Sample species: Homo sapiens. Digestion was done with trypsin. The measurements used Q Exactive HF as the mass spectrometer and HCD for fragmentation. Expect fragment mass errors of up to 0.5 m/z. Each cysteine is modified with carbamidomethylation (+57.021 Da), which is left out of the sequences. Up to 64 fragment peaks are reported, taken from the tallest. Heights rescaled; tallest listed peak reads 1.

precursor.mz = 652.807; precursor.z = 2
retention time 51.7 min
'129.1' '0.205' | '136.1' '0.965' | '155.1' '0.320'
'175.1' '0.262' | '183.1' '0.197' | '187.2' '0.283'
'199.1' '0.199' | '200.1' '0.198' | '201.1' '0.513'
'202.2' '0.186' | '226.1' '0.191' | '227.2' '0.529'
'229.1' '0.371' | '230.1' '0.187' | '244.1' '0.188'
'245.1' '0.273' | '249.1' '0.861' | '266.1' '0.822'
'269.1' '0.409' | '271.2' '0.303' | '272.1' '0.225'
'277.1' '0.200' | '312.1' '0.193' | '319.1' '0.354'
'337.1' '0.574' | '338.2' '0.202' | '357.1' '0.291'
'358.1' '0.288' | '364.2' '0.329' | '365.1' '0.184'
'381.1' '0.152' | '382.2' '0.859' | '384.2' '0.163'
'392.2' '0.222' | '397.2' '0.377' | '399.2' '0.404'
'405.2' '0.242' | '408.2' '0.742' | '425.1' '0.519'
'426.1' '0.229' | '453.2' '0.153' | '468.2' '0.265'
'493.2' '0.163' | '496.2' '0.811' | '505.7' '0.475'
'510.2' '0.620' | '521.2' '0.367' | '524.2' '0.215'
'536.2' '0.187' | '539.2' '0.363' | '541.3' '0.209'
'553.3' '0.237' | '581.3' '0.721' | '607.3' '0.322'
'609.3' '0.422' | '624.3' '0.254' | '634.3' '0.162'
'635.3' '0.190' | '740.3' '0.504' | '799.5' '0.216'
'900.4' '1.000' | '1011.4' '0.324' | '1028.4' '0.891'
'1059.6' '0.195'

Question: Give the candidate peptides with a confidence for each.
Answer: {"YLQCMLASYR": "99%"}

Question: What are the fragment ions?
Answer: 175.1 -> y1 | 249.1 -> a2 | 277.1 -> b2 | 338.2 -> y2 | 405.2 -> b3 | 425.1 -> y3 | 496.2 -> y4 | 609.3 -> y5 | 740.3 -> y6 | 900.4 -> y7 | 1028.4 -> y8

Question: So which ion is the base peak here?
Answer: The ion observed at m/z 900.4 is y7. It represents the last 7 residues (CMLASYR), charge 1+.